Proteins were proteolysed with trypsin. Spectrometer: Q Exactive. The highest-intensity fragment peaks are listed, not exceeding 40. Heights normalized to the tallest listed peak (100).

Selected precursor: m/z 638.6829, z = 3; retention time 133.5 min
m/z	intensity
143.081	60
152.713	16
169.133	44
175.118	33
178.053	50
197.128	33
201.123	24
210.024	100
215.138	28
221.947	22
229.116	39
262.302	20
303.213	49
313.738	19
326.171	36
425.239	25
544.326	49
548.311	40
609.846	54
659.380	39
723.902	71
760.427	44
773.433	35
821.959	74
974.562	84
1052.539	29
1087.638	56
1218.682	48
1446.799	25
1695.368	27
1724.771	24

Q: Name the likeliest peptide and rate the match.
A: AAEPVEVMLTLTQLDKR (confidence 99%)

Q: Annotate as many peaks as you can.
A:
175.12	y1
303.21	y2
659.38	y5
760.43	y6
974.56	y8
1087.64	y9
544.33	y9²⁺
1218.68	y10
609.85	y10²⁺
1446.80	y12
723.90	y12²⁺
773.43	y13²⁺
821.96	y14²⁺
548.31	y14³⁺
143.08	b2
169.13	int PV-CO
197.13	int PV
201.12	int VE-CO
215.14	int LT
229.12	int VE
326.17	int EPV
425.24	int PVEV